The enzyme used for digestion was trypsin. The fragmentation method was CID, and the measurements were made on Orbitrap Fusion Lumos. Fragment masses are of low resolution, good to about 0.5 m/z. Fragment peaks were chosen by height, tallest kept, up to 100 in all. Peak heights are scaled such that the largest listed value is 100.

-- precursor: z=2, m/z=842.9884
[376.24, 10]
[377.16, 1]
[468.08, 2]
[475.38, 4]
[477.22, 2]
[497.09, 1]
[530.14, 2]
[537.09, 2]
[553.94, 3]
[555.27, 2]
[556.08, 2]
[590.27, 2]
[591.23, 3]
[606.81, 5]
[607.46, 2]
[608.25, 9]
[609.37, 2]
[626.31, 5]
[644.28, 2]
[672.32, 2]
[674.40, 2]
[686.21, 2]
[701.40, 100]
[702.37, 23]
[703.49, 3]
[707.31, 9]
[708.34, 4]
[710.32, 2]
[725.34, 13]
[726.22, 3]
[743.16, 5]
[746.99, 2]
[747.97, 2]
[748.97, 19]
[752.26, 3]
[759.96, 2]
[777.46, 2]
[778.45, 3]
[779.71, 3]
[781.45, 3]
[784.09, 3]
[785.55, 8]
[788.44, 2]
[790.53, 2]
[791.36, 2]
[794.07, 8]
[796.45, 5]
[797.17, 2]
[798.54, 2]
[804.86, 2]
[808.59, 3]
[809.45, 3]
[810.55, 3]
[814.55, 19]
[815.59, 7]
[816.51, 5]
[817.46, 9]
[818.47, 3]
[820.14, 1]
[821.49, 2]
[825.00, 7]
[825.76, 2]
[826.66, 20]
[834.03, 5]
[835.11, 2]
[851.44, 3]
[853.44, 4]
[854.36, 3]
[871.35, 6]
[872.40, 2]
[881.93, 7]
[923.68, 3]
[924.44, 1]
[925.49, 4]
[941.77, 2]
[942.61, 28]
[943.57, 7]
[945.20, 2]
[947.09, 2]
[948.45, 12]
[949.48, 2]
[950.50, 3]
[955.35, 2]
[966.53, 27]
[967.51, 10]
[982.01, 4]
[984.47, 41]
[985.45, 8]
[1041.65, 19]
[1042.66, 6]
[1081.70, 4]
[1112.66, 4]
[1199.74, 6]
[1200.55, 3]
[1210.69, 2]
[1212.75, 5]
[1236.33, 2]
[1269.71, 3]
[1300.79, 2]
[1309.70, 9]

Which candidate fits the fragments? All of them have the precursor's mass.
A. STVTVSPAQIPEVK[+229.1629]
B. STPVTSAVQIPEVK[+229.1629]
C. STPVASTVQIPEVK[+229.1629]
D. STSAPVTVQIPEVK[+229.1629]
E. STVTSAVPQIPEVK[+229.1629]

The answer is STPVTSAVQIPEVK[+229.1629], option B.

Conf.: secure, 99%
Fragment annotation: y1 = 376.24; y2 = 475.38; y4 = 701.40; y5 = 814.55; y6 = 942.61; y7 = 1041.65; y8 = 1112.66; y9 = 1199.74; y12++ = 748.97; b7 = 644.28; b9 = 871.35; b10 = 984.47; b11 = 1081.70; b13 = 1309.70; y5-H2O = 796.45; y6-NH3 = 925.49; b7-H2O = 626.31; b8-H2O = 725.34; b9-H2O = 853.44; b10-H2O = 966.53; y1 isotope = 377.16; y4 isotope = 702.37; b8-H2O isotope = 726.22; y5 isotope = 815.59; b9 isotope = 872.40; y6 isotope = 943.57; b10 isotope = 985.45; y7 isotope = 1042.66; y9 isotope = 1200.55